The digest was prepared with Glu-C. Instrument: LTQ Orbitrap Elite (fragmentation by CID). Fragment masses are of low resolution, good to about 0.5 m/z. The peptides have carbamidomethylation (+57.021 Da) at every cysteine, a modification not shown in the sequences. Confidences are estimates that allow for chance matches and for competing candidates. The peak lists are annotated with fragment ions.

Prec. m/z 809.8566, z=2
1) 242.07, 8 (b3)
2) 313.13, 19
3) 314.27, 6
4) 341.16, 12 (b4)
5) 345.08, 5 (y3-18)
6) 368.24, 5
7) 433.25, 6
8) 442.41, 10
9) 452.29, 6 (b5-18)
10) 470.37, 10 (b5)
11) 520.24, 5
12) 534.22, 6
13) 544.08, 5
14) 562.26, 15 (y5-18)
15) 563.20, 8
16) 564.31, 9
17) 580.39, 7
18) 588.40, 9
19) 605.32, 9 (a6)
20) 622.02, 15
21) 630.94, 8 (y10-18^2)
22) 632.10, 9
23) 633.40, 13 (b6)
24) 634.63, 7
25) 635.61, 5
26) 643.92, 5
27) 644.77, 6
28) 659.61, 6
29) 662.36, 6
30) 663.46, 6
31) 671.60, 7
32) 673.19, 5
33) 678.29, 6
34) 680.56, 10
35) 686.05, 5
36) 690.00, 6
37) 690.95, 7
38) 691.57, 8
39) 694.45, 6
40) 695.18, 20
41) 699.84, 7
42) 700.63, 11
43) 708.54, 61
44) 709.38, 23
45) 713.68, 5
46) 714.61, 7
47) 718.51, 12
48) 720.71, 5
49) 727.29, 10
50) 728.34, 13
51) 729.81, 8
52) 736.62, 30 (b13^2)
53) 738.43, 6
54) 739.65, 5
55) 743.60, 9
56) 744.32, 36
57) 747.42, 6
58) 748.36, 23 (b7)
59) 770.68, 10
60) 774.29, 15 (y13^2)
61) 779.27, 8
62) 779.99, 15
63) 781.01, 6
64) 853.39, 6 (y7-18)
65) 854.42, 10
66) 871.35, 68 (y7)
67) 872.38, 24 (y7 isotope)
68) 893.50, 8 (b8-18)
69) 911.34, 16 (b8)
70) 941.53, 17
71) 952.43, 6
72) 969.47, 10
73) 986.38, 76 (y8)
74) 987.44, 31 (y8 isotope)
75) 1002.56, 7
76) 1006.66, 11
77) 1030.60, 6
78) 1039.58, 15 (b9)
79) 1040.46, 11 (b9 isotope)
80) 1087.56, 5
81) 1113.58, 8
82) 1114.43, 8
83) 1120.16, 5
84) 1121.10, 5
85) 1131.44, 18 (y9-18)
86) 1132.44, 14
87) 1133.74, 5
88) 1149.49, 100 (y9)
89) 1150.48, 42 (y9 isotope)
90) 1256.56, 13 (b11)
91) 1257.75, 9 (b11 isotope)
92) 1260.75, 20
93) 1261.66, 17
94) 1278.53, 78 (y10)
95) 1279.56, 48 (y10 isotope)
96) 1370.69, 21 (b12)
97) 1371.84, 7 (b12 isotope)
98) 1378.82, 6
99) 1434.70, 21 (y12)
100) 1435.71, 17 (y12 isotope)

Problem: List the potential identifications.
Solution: ALGVEYDYKGCNTE (prob. 99%)

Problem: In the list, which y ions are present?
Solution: y7, y8, y9, y10, y12 and y13.

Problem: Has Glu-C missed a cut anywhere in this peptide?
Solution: Yes, 1: after E5.